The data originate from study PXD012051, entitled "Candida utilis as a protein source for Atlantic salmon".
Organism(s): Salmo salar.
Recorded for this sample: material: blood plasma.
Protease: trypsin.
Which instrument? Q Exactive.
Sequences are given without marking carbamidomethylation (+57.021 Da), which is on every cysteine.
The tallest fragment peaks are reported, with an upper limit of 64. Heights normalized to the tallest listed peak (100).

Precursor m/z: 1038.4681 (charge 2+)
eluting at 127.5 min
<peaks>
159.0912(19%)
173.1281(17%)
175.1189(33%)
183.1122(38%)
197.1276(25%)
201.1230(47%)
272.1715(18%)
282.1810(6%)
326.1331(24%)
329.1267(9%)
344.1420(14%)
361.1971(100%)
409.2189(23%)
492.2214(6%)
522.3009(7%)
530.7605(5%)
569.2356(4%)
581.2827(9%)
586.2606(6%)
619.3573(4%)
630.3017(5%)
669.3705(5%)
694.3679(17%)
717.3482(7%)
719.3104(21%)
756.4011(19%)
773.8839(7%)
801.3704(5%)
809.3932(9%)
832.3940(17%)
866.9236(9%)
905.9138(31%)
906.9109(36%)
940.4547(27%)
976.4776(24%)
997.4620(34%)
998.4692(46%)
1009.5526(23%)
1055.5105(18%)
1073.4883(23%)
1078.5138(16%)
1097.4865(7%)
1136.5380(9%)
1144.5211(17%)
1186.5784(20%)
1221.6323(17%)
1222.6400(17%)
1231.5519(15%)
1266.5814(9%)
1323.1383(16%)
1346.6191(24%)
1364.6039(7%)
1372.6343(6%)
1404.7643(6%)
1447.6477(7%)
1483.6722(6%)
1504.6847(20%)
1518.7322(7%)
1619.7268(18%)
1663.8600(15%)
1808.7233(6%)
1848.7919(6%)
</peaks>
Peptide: EVDLDGTCLD(-18.01)GYSFIFSR, high, 90%
Modifications: dehydration on D10
Elemental formula: C92H134N22O31S
Calculated mass: 2074.9306 Da
Precursor error: -4.3 ppm
Matched intensity: 31%
Bonds covered: 13 of 17
Precursor neutral mass: 2074.922 Da
Fragment ions:
<peaks>
159.0912(19%) ?
173.1281(17%) ?
175.1189(33%) y_1
183.1122(38%) ?
197.1276(25%) ?
201.1230(47%) a_2
272.1715(18%) ?
282.1810(6%) ?
326.1331(24%) b_3-H2O
329.1267(9%) ?
344.1420(14%) b_3
361.1971(100%) ?
409.2189(23%) y_3
492.2214(6%) ?
522.3009(7%) y_4
530.7605(5%) ?
569.2356(4%) ?
581.2827(9%) ?
586.2606(6%) ?
619.3573(4%) ?
630.3017(5%) ?
669.3705(5%) y_5
694.3679(17%) ?
717.3482(7%) ?
719.3104(21%) ?
756.4011(19%) y_6
773.8839(7%) ?
801.3704(5%) y_14-H2O 2+
809.3932(9%) ?
832.3940(17%) ?
866.9236(9%) ?
905.9138(31%) ?
906.9109(36%) ?
940.4547(27%) ?
976.4776(24%) y_8
997.4620(34%) ?
998.4692(46%) ?
1009.5526(23%) ?
1055.5105(18%) y_9-H2O
1073.4883(23%) y_9
1078.5138(16%) ?
1097.4865(7%) ?
1136.5380(9%) ?
1144.5211(17%) ?
1186.5784(20%) y_10
1221.6323(17%) ?
1222.6400(17%) ?
1231.5519(15%) ?
1266.5814(9%) ?
1323.1383(16%) ?
1346.6191(24%) y_11
1364.6039(7%) ?
1372.6343(6%) ?
1404.7643(6%) ?
1447.6477(7%) y_12
1483.6722(6%) ?
1504.6847(20%) y_13
1518.7322(7%) ?
1619.7268(18%) y_14
1663.8600(15%) ?
1808.7233(6%) ?
1848.7919(6%) ?
</peaks>